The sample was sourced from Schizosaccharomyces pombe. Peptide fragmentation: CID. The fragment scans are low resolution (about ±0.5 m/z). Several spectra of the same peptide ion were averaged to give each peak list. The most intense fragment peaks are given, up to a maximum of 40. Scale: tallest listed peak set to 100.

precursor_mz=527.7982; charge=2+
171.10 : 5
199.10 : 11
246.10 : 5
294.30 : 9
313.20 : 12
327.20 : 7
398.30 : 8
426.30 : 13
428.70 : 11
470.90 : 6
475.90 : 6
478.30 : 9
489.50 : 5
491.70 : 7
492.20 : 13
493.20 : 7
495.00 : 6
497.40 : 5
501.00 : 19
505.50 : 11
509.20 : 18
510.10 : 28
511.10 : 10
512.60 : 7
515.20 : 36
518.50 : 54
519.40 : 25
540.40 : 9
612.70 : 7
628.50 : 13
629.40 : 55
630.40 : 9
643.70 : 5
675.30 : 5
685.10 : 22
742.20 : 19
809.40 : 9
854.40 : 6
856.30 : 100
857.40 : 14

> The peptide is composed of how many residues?
Length: 10 residues.

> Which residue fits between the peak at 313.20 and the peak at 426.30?
Between the peaks lies a gap of 113.10, matching leucine or isoleucine (L/I), for which the residue mass is 113.08.

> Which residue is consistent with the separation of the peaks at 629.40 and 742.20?
With a residue mass of 113.08, leucine or isoleucine (L/I) matches the gap of 112.80.

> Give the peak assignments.
856.30 y8; 629.40 y6; 518.50 precursor-H2O++; 515.20 y5; 742.20 y7; 857.40 y8 isotope; 426.30 b4; 313.20 b3; 199.10 b2; 428.70 y8++; 809.40 b8; 540.40 b5; 478.30 y9++; 630.40 y6 isotope; 398.30 a4; 171.10 a2; 246.10 y2; 497.40 y5-H2O

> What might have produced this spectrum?
VVNINPGDVK (99%)

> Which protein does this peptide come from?
CUE domain-containing protein 3 (cue3, O74485), residues 268 to 277.

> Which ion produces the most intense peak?
For m/z 856.30, the assignment is y8: the last 8 residues (NINPGDVK), charge 1+.

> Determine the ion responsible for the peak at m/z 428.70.
At m/z 428.70: y8++, corresponding to the last 8 residues (NINPGDVK), charge 2+.